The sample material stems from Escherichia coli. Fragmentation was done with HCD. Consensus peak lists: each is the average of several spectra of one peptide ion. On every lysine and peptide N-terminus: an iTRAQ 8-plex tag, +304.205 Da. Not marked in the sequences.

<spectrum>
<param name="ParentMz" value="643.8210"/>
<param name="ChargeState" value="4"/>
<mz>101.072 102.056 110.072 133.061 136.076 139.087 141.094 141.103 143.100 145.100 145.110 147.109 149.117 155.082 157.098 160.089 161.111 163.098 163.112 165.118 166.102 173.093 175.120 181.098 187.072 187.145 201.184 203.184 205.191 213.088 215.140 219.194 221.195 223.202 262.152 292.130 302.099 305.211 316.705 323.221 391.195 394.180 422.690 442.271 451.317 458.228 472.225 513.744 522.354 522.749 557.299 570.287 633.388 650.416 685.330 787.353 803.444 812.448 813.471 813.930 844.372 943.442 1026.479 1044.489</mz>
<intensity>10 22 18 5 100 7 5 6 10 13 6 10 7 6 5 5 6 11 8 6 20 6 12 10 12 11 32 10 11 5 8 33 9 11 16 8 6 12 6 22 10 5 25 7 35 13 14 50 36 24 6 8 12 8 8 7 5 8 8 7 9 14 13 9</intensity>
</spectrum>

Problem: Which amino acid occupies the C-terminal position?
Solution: The residue is lysine (K).

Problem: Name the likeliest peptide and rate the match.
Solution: HDDDGVTIETADGEYQAK
ID confidence: 0.99
Runners-up: none in contention

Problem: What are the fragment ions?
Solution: immonium Q (101.072) | immonium E (102.056) | immonium H (110.072) | immonium Y (136.076) | TA-CO internal (145.100) | TA-H2O internal (155.082) | GV internal (157.098) | TA internal (173.093) | AD internal (187.072) | TI-CO internal (187.145) | TI internal (215.140) | YQ internal (292.130) | DGE internal (302.099) | tag ion (305.211) | b4++ (394.180) | b5++ (422.690) | b1+ (442.271) | y1+ (451.317) | b6++ (472.225) | b7-H2O++ (513.744) | y2+ (522.354) | b7++ (522.749) | b2+ (557.299) | b8-H2O++ (570.287) | y3-NH3+ (633.388) | y3+ (650.416) | b10-H2O++ (685.330) | b4+ (787.353) | y4+ (813.471) | b5+ (844.372) | b6+ (943.442) | b7-H2O+ (1026.479) | b7+ (1044.489)

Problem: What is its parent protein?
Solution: N-methyl-L-tryptophan oxidase (solA, P40874), residues 177 to 194.

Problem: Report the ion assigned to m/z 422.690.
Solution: m/z 422.690 is b5++: the first 5 residues (HDDDG), charge 2+.

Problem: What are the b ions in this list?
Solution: b1, b2, b4, b5, b6 and b7.

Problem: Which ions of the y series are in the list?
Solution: y1, y2, y3 and y4.